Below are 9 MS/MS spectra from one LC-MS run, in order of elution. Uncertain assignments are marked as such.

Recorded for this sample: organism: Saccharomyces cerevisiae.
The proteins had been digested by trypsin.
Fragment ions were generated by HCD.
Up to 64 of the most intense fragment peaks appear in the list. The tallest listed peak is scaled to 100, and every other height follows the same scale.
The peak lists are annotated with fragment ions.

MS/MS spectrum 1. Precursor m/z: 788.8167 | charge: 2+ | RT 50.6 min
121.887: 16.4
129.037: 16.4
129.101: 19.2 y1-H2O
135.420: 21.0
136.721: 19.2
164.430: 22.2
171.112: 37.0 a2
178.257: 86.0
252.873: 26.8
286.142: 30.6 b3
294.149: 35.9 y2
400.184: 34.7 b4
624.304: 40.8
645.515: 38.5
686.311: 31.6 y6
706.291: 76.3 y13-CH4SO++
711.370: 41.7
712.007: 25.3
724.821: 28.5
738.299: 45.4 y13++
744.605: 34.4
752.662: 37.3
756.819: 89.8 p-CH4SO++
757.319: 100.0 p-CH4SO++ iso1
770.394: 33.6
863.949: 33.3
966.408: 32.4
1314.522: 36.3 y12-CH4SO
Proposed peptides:
1) TPSNM[Oxidation]DDNTSGFM[Oxidation]K, 90%
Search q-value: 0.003

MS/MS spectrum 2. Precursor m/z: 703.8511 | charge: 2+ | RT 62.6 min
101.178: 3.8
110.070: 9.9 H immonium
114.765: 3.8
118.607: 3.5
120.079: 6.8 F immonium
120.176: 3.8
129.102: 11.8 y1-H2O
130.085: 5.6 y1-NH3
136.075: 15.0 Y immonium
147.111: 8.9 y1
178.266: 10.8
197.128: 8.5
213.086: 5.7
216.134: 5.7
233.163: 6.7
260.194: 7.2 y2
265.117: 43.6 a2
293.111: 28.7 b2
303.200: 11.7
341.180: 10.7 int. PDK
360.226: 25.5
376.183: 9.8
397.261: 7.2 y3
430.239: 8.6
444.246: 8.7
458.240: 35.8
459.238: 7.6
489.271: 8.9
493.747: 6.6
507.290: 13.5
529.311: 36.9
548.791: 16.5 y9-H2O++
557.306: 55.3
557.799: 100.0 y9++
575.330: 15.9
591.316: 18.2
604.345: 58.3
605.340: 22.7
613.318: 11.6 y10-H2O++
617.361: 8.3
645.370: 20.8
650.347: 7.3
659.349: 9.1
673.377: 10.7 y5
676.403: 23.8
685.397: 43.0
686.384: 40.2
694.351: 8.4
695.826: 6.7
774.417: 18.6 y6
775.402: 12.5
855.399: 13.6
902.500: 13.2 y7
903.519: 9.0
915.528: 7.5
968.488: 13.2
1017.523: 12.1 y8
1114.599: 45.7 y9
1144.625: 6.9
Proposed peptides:
1) YEPDKTFEHLK, 99%
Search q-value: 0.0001

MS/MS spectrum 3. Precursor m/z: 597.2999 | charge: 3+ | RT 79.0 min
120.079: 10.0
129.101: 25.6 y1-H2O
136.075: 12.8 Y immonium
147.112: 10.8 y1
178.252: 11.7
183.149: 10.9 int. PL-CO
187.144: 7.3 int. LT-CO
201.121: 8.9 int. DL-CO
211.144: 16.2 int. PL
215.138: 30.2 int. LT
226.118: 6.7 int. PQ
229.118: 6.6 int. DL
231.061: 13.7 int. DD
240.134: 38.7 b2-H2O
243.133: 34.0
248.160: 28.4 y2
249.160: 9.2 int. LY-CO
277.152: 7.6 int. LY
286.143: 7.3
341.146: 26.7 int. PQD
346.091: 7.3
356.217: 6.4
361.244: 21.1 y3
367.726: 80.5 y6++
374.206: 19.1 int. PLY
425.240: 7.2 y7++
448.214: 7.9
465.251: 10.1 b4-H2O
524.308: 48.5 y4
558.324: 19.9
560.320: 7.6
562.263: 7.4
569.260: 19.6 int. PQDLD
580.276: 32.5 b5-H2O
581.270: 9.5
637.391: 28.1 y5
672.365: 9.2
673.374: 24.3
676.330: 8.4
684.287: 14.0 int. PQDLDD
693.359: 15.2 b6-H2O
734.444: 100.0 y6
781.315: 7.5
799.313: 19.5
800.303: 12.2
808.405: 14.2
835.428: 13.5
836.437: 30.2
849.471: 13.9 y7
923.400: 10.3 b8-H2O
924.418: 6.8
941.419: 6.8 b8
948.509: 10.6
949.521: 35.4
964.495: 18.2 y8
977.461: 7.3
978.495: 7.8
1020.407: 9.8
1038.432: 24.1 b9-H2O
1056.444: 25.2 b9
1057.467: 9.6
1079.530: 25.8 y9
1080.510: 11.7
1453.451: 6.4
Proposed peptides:
1) EKPQDLDDDPLYLTK, 99%
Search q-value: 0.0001

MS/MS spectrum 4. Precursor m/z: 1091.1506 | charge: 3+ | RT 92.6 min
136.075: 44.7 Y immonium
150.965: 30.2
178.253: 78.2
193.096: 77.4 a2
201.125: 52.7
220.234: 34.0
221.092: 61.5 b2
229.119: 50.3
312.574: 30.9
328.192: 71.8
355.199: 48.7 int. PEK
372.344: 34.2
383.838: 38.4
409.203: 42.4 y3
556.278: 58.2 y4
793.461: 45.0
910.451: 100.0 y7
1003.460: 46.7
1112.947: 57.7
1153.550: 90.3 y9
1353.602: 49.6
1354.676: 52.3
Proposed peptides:
1) GYVTDMQHYQEM[Oxidation]YQQSINEPEKFFDK, 30%
2) GYVTDM[Oxidation]QHYQEMYQQSINEPEKFFDK, 25%
3) another sequence or form, 45%
The doubt is over which residue is modified.

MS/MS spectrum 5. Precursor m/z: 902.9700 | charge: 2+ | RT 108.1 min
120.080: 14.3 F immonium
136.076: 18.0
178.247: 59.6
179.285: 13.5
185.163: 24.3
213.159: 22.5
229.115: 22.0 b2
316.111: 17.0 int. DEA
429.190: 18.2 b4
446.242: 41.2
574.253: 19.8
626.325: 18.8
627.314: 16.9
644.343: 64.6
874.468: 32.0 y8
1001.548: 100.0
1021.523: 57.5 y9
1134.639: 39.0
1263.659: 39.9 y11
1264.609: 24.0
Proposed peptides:
1) IDEAIELFEDSAILAR, 90%
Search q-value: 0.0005

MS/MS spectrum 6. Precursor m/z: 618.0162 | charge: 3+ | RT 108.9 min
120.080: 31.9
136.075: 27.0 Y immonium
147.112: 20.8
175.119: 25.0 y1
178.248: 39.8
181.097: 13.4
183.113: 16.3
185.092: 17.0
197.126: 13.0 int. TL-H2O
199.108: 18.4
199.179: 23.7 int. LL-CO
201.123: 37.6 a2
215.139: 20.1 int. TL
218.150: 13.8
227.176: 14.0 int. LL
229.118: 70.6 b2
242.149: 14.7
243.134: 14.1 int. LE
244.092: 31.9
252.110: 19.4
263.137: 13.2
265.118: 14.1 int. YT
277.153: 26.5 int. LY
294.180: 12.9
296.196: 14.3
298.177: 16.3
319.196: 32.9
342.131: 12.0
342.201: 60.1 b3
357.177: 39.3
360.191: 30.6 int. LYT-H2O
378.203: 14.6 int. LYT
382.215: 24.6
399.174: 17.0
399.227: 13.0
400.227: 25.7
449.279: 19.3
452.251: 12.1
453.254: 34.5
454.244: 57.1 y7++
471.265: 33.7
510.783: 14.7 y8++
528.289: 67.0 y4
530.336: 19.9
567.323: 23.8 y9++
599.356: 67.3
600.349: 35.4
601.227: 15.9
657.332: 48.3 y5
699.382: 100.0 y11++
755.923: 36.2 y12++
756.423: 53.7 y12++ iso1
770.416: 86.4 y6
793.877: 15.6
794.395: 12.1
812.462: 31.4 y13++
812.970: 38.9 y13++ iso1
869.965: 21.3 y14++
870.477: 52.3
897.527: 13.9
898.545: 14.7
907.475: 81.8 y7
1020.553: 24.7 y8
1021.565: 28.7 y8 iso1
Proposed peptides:
1) LDLLYTLLHLEPQQR, 99%
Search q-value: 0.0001

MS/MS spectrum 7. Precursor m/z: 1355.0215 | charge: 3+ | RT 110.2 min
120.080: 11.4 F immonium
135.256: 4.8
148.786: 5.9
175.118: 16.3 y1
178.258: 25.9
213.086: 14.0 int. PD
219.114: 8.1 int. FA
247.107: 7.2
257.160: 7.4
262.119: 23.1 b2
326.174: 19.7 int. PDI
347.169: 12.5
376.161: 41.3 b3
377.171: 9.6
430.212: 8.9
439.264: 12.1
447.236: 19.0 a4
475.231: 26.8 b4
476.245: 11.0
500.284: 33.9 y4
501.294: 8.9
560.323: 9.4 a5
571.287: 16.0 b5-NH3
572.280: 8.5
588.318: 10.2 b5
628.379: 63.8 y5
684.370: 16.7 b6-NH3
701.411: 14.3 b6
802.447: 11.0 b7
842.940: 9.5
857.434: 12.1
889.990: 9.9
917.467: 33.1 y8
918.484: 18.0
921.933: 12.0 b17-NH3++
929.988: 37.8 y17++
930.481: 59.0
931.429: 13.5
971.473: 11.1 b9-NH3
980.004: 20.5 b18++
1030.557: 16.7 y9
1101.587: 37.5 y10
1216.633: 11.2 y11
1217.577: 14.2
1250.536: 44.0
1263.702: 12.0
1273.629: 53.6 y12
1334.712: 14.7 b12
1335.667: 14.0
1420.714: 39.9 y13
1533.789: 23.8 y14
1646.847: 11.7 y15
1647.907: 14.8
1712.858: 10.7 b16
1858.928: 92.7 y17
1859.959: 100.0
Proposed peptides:
1) FNNVLLTADKFASAGYM[Oxidation]VFVPDILFGDAISSDKPIDR, 99%
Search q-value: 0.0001

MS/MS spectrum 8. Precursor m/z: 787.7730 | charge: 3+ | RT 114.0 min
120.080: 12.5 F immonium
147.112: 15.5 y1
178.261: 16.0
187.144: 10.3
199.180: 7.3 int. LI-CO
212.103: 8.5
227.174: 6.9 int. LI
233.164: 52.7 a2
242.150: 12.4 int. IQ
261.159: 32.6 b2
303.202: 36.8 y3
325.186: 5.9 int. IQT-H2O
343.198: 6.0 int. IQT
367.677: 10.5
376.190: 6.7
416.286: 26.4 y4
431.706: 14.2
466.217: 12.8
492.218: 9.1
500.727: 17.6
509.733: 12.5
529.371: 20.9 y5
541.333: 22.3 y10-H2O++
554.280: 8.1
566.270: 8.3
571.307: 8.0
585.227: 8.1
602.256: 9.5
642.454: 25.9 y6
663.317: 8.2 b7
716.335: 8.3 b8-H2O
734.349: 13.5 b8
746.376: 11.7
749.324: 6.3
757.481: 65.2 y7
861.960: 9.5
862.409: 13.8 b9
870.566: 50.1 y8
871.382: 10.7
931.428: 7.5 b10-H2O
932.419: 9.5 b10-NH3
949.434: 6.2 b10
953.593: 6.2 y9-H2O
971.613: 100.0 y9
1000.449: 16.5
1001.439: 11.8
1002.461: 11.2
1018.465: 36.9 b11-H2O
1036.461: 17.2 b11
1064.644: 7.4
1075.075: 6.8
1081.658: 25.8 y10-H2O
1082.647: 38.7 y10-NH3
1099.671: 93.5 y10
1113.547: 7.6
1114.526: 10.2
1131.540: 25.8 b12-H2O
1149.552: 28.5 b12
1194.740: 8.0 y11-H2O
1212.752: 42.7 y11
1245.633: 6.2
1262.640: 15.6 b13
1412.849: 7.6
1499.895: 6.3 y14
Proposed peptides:
1) IFSGGSNAQSSLIQTLDILLGVK, 99%
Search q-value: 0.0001

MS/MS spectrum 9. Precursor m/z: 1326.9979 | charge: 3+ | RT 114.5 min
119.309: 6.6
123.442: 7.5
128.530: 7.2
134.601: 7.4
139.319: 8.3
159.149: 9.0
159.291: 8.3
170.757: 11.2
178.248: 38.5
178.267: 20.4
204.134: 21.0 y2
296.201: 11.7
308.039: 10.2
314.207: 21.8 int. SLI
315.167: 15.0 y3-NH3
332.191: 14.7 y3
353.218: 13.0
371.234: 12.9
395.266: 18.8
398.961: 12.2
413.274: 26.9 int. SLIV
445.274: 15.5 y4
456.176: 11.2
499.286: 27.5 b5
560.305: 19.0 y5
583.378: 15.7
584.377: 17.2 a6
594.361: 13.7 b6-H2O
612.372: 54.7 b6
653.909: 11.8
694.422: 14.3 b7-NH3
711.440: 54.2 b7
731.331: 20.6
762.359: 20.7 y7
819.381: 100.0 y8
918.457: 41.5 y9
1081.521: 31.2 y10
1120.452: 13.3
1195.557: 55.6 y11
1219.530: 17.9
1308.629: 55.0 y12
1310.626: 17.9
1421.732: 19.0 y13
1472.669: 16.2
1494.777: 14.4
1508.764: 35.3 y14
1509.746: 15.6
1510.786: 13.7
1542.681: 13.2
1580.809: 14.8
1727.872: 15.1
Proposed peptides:
1) VAQSLIVPTNTGNMYTASVYAAFASLLNYVGSDDLQGK, 90%
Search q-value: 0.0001